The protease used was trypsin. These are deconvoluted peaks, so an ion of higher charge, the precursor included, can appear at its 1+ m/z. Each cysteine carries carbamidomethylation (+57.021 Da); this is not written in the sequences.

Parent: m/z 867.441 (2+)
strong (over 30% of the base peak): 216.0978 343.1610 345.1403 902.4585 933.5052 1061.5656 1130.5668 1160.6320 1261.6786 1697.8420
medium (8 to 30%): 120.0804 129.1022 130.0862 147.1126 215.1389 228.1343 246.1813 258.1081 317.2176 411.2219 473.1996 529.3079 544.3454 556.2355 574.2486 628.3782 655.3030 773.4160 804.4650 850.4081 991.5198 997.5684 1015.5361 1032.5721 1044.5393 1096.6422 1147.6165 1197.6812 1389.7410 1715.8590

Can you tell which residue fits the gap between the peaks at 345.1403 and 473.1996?
Delta = 128.0593; match: glutamine (Q) (residue mass 128.0586).

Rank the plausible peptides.
TNEQTVQEM(ox)LNLAVK
Certainty: confident, 99%

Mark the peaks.
y1-H2O 129.10; y1-NH3 130.09; y1 147.11; b2 216.10; int. VQ 228.13; y2 246.18; int. EQ 258.11; y3 317.22; b3 345.14; b4 473.20; y5 544.35; b5-H2O 556.24; b5 574.25; b6-H2O 655.30; y7 804.47; y8 933.51; y9-CH4SO 997.57; y9-NH3 1044.54; y9 1061.57; y10-CH4SO 1096.64; y10 1160.63; y11-CH4SO 1197.68; y11 1261.68; y12 1389.74

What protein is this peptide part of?
26S proteasome non-ATPase regulatory subunit 14 homolog (LOC104226919, A0A1U7WF86, Nicotiana sylvestris), residues 243 to 257 (other genes whose proteins hold it: 1).

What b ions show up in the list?
b2, b3, b4 and b5.